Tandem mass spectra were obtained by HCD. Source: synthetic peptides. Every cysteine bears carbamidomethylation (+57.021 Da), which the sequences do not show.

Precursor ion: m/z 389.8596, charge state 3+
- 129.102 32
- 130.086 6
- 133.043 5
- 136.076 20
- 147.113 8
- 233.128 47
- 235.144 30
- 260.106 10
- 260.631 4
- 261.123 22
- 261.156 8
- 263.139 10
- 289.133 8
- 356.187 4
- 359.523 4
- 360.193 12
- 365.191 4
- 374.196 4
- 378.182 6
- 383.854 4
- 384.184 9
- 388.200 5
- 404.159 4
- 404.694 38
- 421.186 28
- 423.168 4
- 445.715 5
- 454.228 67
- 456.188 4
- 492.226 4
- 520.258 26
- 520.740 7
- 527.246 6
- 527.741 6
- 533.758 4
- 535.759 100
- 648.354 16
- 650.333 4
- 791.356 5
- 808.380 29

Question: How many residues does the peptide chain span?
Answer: It contains 9 residues.

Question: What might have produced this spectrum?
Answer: PYVCKVCNK
Posterior probability: 99%
Competing matches: -

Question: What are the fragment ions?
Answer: 129.102 is y1-H2O | 130.086 is y1-NH3 | 133.043 is imm(C(cam)) | 136.076 is imm(Y) | 147.113 is y1 | 233.128 is a2 | 235.144 is internal YV-CO | 260.106 is internal VC | 260.631 is y4(2+) | 261.123 is b2 | 261.156 is y2 | 263.139 is internal YV | 289.133 is internal CK | 360.193 is b3 | 365.191 is b6-H2O(2+) | 374.196 is b6(2+) | 383.854 is precursor-H2O(3+) | 384.184 is precursor-NH3(3+) | 388.200 is internal VCK | 404.159 is y3-NH3 | 404.694 is y6(2+) | 421.186 is y3 | 423.168 is internal YVC | 445.715 is y7-NH3(2+) | 454.228 is y7(2+) | 520.258 is y4 | 527.246 is y8-NH3(2+) | 535.759 is y8(2+) | 648.354 is y5 | 791.356 is y6-NH3 | 808.380 is y6

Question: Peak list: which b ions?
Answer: b2, b3 and b6.

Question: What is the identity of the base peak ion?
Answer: m/z 535.759 represents y8(2+), namely the last 8 residues (YVCKVCNK), charge 2+.

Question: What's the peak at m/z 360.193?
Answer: m/z 360.193 is identified as b3, representing the first 3 residues (PYV), charge 1+.